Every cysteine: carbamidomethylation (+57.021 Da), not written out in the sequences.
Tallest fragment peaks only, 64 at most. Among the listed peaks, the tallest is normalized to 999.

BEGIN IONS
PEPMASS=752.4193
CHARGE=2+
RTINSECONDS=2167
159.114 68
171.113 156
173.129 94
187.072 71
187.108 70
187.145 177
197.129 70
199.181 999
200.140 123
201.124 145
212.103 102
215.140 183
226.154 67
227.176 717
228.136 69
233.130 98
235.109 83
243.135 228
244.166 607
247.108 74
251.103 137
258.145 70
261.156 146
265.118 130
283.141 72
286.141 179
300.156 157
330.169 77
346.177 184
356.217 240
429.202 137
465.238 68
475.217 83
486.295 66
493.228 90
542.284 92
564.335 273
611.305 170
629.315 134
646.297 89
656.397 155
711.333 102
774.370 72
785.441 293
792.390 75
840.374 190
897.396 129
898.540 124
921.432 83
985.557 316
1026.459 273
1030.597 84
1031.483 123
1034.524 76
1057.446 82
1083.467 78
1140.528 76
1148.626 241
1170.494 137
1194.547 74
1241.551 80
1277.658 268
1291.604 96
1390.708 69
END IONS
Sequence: ILEYSIEGIEIPK
Posterior probability: 0.99
PTMs: none
Elemental formula: C70H114N14O22
Calculated monoisotopic mass: 1502.8232 Da
Matched intensity: 44%
Bond coverage: 8 of 12
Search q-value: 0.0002
Neutral mass: 1502.824 Da
Residues the ladder does not order: G8-I9, E10-I11, P12-K13
Annotated peaks:
a2: 199.181
y2-H2O: 226.154
b2: 227.176
y2: 244.166
IEG internal: 300.156
SIE internal: 330.169
b3: 356.217
y4: 486.295
LEYS internal: 493.228
y6: 656.397
y7: 785.441
y8: 898.540
y9: 985.557
y10: 1148.626
y11: 1277.658

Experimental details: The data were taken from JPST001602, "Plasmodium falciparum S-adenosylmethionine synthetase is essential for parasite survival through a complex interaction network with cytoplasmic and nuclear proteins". Sample conditions: organism: Plasmodium falciparum; strain: NF54; extract: streptavidin pull-down of biotinylated proteins; method: nanoLC-MS/MS Orbitrap Exploris 480 DDA positive mode. The digestion used trypsin. These are HCD spectra.